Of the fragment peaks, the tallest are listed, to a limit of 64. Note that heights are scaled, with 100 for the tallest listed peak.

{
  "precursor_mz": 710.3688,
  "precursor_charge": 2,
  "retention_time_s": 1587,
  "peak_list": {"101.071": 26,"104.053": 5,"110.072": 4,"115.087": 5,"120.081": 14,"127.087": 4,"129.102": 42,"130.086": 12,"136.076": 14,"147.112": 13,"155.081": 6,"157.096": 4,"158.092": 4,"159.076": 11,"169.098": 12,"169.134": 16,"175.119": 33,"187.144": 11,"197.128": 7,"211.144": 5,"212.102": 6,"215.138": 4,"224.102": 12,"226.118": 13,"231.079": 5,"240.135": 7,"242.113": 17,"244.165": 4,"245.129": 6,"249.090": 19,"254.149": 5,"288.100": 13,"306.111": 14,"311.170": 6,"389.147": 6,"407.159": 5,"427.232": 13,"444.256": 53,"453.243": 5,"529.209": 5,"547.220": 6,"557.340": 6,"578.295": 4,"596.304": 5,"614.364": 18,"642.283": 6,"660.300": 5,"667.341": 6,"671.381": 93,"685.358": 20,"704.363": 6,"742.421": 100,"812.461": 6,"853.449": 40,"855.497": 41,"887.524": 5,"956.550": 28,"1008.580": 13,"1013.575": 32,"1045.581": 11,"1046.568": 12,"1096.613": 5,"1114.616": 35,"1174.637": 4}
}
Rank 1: GTM(ox)TGTLAGGLPATR (very strong)
Modified residues: oxidation on M3
Calculated monoisotopic mass: 1418.7188 Da
Cleavages seen: 11 of 14
Order not fixed by the main ion series: G1-T2, P12-T14
Identified fragments: 175.12 -> y1 +R; 444.26 -> y4 +PAT; 557.34 -> y5 +L; 614.36 -> y6 +G; 671.38 -> y7 +G; 742.42 -> y8 +A; 855.50 -> y9 +L; 956.55 -> y10 +T; 1013.58 -> y11 +G; 1114.62 -> y12 +T; 159.08 -> b2 +GT; 306.11 -> b3 +M(ox); 407.16 -> b4 +T; 158.09 -> y1-NH3; 427.23 -> y4-NH3; 1096.61 -> y12-H2O; 242.11 -> b3-CH4SO; 288.10 -> b3-H2O; 389.15 -> b4-H2O; 547.22 -> b6-H2O; 660.30 -> b7-H2O; 169.10 -> PA internal; 187.14 -> TL-CO internal; 197.13 -> TL-H2O internal; 211.14 -> LP internal; 215.14 -> TL internal; 231.08 -> TM(ox)-H2O internal; 249.09 -> TM(ox) internal; 104.05 -> imm. M

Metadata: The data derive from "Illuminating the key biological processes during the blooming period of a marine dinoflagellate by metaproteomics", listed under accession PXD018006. The biological material was derived from Prorocentrum donghaiense. The enzyme used for digestion was trypsin. The mass spectrometer used was Q Exactive HF, with HCD as the fragmentation method.